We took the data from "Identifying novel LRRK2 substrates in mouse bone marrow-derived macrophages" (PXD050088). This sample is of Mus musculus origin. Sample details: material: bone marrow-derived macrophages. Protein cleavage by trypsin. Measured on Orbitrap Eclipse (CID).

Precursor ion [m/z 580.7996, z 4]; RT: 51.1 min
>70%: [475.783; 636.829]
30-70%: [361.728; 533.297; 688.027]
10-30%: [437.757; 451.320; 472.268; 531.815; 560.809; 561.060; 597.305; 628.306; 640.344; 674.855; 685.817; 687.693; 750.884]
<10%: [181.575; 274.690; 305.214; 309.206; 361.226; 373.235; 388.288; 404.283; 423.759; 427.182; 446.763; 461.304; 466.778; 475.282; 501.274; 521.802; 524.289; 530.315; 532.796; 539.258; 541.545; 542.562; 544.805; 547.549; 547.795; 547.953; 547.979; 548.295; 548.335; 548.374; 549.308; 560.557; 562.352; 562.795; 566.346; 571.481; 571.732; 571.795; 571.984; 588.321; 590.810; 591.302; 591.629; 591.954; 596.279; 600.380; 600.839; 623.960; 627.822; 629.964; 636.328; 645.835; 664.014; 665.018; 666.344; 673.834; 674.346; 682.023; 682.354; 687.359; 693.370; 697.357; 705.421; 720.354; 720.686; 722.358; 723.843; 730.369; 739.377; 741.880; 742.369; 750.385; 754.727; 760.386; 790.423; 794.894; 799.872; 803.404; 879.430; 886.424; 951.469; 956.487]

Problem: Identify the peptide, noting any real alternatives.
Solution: [+304.2071]-VGRQES[+79.9663]VDDLDRDK[+304.2071], almost certain

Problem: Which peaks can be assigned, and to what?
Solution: y1 (451.32), y2 (566.35), y3^2 (361.73), y5^2 (475.78), y6^2 (533.30), y7^2 (590.81), y8^2 (640.34), y9^2 (723.84), b1 (404.28), b2 (461.30), b3^2 (309.21), b4^2 (373.24), b5^2 (437.76), b8^2 (628.31), b9^2 (685.82), b11^2 (799.87), b13^3 (623.96), y2-H2O (548.34), y3-NH3 (705.42), y5-H2O^2 (466.78), y6-H2O^2 (524.29), y9-H3PO4^2 (674.86), y10-H3PO4^2 (739.38), y11-H3PO4^2 (803.40), b3-NH3 (600.38), b6-H3PO4^2 (472.27), b7-H3PO4^2 (521.80), b9-H3PO4^2 (636.83), b10-H3PO4^2 (693.37), b11-H3PO4^2 (750.88), tag ion (305.21)

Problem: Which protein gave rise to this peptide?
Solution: Microtubule-associated serine/threonine-protein kinase 4 (Mast4, Q811L6), residues 1516 to 1529.

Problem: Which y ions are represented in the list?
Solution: y1, y2, y3, y5, y6, y7, y8 and y9.

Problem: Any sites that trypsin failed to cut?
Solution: The number of missed sites is 2: after R3 and R12.

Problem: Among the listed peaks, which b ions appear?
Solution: b1, b2, b3, b4, b5, b8, b9, b11 and b13.